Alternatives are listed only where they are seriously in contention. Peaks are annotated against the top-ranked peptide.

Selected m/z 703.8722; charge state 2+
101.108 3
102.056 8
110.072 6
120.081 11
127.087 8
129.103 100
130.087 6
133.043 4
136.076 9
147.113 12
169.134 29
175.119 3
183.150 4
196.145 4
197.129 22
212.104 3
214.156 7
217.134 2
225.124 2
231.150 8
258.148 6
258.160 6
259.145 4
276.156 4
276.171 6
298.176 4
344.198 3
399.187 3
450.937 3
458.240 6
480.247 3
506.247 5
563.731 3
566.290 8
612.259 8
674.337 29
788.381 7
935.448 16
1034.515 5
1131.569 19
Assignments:
a1+	101.108
immonium E	102.056
immonium F	120.081
y1-H2O+	129.103
y1-NH3+	130.087
y1+	147.113
y2-H2O+	258.148
b2-H2O+	258.160
b2-NH3+	259.145
y2+	276.156
b2+	276.171
internal FPV	344.198
internal PATE	399.187
internal PVFN	458.240
y4+	506.247
y6+	674.337
y7+	788.381
y8+	935.448
y9+	1034.515
Hits:
1) KFPVFNPATEEK	0.99
PTMs: none | Calculated mass: 1405.7242 Da | Precursor mass error: +4.0 ppm | Cleavages seen: 8 of 11 | Species: Equus caballus | Observed mass: 1405.730 Da | Stretches of unproven order: K1-F2, P7-A8, T9-E10

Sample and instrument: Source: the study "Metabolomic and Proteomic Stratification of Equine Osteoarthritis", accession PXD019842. Organism: Equus caballus. The sample: material: synovial fluid; extract: ProteoMiner depleted. Peptides were generated by digestion with trypsin. Tandem mass spectra were obtained on Q Exactive.